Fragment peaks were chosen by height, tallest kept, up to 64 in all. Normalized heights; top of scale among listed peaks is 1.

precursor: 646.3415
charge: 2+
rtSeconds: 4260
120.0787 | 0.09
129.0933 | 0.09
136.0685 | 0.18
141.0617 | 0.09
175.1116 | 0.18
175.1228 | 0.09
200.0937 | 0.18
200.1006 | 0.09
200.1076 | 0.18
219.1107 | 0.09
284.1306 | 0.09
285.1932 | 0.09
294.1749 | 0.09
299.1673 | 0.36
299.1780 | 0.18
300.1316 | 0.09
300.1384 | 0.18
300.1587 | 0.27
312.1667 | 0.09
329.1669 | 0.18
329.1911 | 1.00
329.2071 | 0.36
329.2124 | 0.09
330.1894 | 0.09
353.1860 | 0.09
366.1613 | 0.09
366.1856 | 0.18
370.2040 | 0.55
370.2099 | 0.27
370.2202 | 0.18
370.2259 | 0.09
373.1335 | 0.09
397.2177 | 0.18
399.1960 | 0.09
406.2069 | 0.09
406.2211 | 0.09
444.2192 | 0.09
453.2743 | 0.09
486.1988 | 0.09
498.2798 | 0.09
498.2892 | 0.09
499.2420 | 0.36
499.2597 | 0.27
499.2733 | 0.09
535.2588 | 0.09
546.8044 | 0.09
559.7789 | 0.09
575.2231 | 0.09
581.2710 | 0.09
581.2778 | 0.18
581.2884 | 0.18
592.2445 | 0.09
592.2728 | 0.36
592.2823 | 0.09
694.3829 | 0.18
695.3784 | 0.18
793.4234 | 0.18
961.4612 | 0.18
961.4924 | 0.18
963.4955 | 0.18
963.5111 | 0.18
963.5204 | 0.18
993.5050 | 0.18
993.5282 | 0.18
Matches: {"(carb)-GVVAEVIHDPGR": "85%", "something else": "15%"}
PTMs: carbamylation on the N-terminus; Elemental formula: C55H90N18O18; Monoisotopic mass: 1290.6680 Da; Precursor error: +0.3 ppm; Explained intensity: 29%; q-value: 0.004; Source protein: Uncharacterized protein (CHLRE_12g535851v5, A0A2K3D552); Protein's organism: Chlamydomonas reinhardtii; Order not shown by the fragments: G1-V2, V6-I7, P10-R12
Annotated peaks: 329.1911 -> y3, 444.2192 -> y4, 581.2778 -> y5, 793.4234 -> y7, 397.2177 -> y7++, 993.5050 -> y9, 200.1006 -> b2, 299.1673 -> b3, 370.2099 -> b4, 499.2597 -> b5, 963.4955 -> b9, 312.1667 -> y3-NH3

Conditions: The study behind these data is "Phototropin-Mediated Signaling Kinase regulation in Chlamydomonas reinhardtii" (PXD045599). Organism: Chlamydomonas reinhardtii. Protease for the digest: trypsin. Instrument used: TripleTOF 5600.